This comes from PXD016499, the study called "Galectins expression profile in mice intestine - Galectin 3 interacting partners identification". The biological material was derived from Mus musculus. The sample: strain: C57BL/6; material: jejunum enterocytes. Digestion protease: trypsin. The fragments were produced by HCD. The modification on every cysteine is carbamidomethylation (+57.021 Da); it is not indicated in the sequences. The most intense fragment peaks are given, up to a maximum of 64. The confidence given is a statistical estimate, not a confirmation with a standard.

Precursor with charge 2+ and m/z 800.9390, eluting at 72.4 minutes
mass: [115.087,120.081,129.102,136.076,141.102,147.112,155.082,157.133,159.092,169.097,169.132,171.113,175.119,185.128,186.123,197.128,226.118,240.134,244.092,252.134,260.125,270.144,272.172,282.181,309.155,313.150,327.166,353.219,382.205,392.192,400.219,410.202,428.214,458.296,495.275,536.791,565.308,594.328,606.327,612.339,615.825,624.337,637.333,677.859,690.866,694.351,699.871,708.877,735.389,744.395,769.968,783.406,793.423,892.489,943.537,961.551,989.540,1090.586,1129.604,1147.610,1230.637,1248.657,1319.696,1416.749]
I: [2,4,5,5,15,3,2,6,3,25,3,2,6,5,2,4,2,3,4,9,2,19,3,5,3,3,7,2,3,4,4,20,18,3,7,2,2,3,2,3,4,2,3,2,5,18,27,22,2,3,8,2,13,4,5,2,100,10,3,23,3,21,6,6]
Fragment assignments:
m/z 175.119: y1 +R
m/z 637.333: y5
m/z 694.351: y6 +G
m/z 793.423: y7 +V
m/z 892.489: y8 +V
m/z 989.540: y9 +P
m/z 495.275: y9^2+
m/z 1090.586: y10 +T
m/z 1147.610: y11 +G
m/z 1248.657: y12 +T
m/z 1319.696: y13 +A
m/z 1416.749: y14 +P
m/z 708.877: y14^2+
m/z 744.395: y15^2+ +A
m/z 185.128: b2 +LA
m/z 282.181: b3 +P
m/z 353.219: b4 +A
m/z 612.339: b7 +TGT
m/z 536.791: y10-H2O^2+
m/z 1129.604: y11-H2O
m/z 565.308: y11-H2O^2+
m/z 1230.637: y12-H2O
m/z 615.825: y12-H2O^2+
m/z 699.871: y14-H2O^2+
m/z 735.389: y15-H2O^2+
m/z 594.328: b7-H2O
m/z 157.133: a2
m/z 141.102: internal AP-CO
m/z 169.097: internal AP
m/z 169.132: internal PV-CO
m/z 171.113: internal GL
m/z 197.128: internal PV
m/z 240.134: internal APA
m/z 252.134: internal PAT-H2O
m/z 260.125: internal TGT
m/z 270.144: internal PAT
m/z 327.166: internal PATG
m/z 428.214: internal PATGT
m/z 136.076: imm. Y
Sequences that fit: {"LAPATGTPVVGGLT(fo)YR": "strong, 85%"}
Molecular formula: C72H117N19O22; Matched intensity: 81%; Bonds covered: 12 of 15; Neutral mass: 1599.863 Da